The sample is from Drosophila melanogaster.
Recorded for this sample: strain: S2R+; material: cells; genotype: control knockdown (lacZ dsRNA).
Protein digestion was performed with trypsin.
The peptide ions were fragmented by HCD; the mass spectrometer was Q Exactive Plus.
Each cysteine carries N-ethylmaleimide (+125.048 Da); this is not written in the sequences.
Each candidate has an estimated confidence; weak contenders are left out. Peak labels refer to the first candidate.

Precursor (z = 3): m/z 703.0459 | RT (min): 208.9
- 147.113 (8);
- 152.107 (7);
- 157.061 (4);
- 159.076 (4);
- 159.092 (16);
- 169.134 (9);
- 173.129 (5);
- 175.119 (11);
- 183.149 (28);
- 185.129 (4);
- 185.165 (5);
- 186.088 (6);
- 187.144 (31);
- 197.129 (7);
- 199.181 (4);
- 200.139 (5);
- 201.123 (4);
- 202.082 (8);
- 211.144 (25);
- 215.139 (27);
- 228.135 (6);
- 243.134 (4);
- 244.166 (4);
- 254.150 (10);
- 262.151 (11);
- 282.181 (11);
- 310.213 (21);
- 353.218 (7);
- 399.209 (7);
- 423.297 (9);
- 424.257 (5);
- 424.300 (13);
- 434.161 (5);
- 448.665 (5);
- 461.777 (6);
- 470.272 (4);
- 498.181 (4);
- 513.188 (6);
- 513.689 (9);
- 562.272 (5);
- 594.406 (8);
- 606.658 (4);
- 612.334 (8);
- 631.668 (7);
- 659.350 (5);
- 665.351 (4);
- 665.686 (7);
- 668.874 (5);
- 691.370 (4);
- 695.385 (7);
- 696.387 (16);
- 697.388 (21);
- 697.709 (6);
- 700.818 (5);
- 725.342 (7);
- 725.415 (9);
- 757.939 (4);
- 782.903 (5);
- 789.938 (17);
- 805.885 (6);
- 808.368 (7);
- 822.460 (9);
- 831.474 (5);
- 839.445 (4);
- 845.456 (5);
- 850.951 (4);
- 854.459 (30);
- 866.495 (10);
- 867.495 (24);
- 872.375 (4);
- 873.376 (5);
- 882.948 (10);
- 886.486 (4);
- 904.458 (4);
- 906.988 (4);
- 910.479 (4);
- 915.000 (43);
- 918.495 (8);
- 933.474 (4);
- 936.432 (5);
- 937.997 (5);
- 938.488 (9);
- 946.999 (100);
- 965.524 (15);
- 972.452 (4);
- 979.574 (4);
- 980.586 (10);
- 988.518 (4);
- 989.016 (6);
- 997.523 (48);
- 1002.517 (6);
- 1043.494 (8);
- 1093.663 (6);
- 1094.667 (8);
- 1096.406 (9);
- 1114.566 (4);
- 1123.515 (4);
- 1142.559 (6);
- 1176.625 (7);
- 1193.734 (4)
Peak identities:
y1 147.113
y6 839.445
y9^2+ 612.334
y10^2+ 668.874
y11^2+ 725.415
y12^2+ 789.938
y13^2+ 854.459
y14^2+ 918.495
y15^2+ 946.999
y15^3+ 631.668
y16^2+ 997.523
y16^3+ 665.351
b2 215.139
y3-NH3^2+ 200.139
y12-CH4SO^2+ 757.939
y13-CH4SO^2+ 822.460
y13-H2O^2+ 845.456
y14-CH4SO^2+ 886.486
y15-CH4SO^2+ 915.000
y15-H2O^2+ 937.997
y15-NH3^2+ 938.488
y16-CH4SO^2+ 965.524
y16-H2O^2+ 988.518
y16-NH3^2+ 989.016
b2-H2O 197.129
b3-H2O 254.150
a2 187.144
a3 244.166
y16^3+ M+1 665.686
Sequence: LTGQEELIRDLEM[Oxidation]FRLK
Conf.: 99%
Other candidates: none in contention
Formula: C92H155N25O29S
Species: Drosophila melanogaster
Residues the ladder does not order: R9-L11, E12-L16